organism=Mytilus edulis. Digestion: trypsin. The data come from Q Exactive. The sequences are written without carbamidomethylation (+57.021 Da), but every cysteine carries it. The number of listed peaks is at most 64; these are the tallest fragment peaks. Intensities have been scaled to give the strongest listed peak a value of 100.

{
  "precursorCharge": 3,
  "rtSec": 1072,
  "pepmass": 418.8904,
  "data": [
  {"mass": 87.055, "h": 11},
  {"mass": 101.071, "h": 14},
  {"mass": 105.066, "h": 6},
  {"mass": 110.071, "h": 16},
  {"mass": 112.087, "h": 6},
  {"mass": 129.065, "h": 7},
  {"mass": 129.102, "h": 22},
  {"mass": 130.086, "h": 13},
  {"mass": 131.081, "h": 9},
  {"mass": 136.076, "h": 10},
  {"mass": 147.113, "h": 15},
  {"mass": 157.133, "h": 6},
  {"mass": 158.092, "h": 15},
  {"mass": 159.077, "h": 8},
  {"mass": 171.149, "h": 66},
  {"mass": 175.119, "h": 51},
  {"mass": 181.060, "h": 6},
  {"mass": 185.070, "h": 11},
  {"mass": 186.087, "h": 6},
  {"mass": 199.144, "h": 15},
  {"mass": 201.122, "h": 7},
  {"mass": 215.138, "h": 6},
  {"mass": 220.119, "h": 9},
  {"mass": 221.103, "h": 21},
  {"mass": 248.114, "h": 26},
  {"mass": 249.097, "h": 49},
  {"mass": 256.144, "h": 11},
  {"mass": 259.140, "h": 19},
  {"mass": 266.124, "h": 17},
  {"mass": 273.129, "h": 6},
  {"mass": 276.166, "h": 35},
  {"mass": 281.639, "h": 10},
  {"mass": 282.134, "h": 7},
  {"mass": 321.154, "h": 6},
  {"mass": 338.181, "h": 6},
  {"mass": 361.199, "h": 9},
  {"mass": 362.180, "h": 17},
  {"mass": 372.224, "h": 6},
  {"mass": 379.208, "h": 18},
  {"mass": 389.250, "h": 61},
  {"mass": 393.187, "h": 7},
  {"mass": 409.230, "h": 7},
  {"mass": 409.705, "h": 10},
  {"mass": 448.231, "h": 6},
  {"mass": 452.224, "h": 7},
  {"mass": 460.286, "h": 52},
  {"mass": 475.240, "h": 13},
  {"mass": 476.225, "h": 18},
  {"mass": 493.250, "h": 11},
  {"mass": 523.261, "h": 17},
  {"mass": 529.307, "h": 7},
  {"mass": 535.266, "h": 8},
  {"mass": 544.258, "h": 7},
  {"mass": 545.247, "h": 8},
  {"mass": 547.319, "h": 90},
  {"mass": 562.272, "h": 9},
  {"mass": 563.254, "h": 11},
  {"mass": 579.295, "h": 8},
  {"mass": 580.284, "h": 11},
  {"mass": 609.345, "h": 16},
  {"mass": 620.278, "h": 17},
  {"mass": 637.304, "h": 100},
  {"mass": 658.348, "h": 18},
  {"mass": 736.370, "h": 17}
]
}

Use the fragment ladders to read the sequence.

The precursor ion at m/z 418.8904 carries charge 3+, so its neutral mass is 1253.649 Da.

y ladder, starting at 19.018 for water plus a proton, read from the C-terminus:
y1 175.119: +156.101 = R
y2 276.166: +101.047 = T
y3 389.250: +113.084 = L/I
y4 460.286: +71.036 = A
y5 547.319: +87.033 = S
From: last y ion; to: whole peptide (MH+); difference: 707.34 = a gap (residues unknown)

b ladder from the N-terminus, baseline proton = 1.007:
b2 266.124: +265.117 = a gap (could be H + Q, in either order)
b3 379.208: +113.084 = L/I
b4 493.250: +114.042 = N
b5 580.284: +87.034 = S

Joining the ladders at b 580.284 and y 547.319: 128.06 = Q

Result: [gap 265.117]LNSQSALTR, incomplete where a mass is shown. L is written for L/I.

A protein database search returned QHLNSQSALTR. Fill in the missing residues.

QH weighs 265.117, for the gap of 265.117.
The peptide's calculated mass is 1253.648 Da.

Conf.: very high
Interpreted peaks: 87.055 is imm N, 101.071 is a_1, 110.071 is imm H, 112.087 is imm R-NH3, 131.081 is int SA-CO, 158.092 is y_1-NH3, 159.077 is int SA, 175.119 is y_1, 215.138 is int LT, 248.114 is b_2-H2O, 249.097 is b_2-NH3, 259.140 is y_2-NH3, 266.124 is b_2, 276.166 is y_2, 281.639 is b_5-H2O²⁺, 282.134 is b_5-NH3²⁺, 361.199 is b_3-H2O, 362.180 is b_3-NH3, 372.224 is y_3-NH3, 379.208 is b_3, 389.250 is y_3, 452.224 is int HLNS, 460.286 is y_4, 475.240 is b_4-H2O, 476.225 is b_4-NH3, 493.250 is b_4, 529.307 is y_5-H2O, 547.319 is y_5, 562.272 is b_5-H2O, 563.254 is b_5-NH3, 580.284 is b_5, 658.348 is y_6-NH3